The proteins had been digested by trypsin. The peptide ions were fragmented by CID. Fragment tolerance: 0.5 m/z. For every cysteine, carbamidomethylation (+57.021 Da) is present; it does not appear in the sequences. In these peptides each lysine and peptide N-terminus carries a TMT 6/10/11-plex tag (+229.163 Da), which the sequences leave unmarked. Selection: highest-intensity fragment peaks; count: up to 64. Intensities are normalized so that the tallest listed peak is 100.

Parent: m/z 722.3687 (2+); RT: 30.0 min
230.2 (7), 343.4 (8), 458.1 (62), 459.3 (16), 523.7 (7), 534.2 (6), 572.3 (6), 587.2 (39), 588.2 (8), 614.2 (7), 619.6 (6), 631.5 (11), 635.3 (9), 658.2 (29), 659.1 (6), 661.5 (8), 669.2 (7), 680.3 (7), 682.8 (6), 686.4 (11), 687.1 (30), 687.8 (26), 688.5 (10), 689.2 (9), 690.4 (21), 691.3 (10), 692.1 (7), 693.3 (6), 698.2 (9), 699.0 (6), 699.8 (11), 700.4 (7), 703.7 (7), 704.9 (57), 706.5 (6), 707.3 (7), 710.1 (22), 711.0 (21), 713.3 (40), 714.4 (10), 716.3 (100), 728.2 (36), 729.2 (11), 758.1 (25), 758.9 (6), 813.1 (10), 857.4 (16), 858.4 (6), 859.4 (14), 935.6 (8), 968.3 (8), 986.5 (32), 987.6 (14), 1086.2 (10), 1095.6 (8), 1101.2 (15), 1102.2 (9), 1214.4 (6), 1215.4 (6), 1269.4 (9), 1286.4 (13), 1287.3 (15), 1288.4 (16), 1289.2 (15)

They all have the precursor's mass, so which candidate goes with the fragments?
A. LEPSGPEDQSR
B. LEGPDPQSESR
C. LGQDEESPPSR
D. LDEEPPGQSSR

LDEEPPGQSSR, listed as D. Compare the matched b and y ions: 4 for A, 5 for B, 3 for C and 13 for D.

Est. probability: 99%
Fragment ions: b4 at 716.3 | b2 at 458.1 | precursor-H2O^2 at 713.3 | b3 at 587.2 | y7 at 728.2 | y9 at 986.5 | y8 at 857.4 | y10 at 1101.2 | y9 iso1 at 987.6 | y6 at 631.5 | y7 iso1 at 729.2 | b5 at 813.1 | b4-H2O at 698.2 | y10 iso1 at 1102.2 | b10 at 1269.4 | b1 at 343.4 | b3 iso1 at 588.2 | y9-H2O at 968.3 | b8 at 1095.6 | y6-NH3 at 614.2 | y8 iso1 at 858.4 | y5 at 534.2